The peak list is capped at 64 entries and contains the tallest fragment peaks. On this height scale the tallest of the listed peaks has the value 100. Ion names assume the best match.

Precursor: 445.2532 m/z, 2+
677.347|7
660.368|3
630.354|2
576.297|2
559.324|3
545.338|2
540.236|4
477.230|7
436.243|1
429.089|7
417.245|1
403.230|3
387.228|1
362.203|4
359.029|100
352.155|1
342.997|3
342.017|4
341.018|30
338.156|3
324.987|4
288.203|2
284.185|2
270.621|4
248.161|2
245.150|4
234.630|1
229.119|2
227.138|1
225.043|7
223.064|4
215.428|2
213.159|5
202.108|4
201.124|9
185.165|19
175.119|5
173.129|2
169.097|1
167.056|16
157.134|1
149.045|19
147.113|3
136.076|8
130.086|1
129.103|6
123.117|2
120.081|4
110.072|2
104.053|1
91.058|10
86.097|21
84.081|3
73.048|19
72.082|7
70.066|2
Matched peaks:
ion	m/z
y1	147.113
y2	248.161
y3	362.203
y4	477.230
y5	576.297
y6	677.347
b2	213.159
y1-18	129.103
y1-17	130.086
a2	185.165
precursor-18^2	436.243
V immonium	72.082
K-17 immonium	84.081
L/I immonium	86.097
What it could be: {"IVTVN(+0.98)NTK": "good"}
Mods: deamidation on N5
Formula: C38H68N10O14
Mass error: +0.2 ppm
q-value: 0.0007
From protein: ATP synthase gamma chain, chloroplastic (ATP, D8LBF0)
Taxon: Ectocarpus siliculosus
Neutral mass: 888.492 Da
Order taken from the database: I1-V2

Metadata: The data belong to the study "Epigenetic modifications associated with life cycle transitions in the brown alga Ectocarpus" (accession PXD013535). Species: Ectocarpus siliculosus. Experimental condition: strain: Ec32; material: histones from isolated nuclei; extract: acid-extracted histones, SDS-PAGE gel band, protease digest. The digest was prepared with trypsin. Acquisition: HCD on Q Exactive HF-X.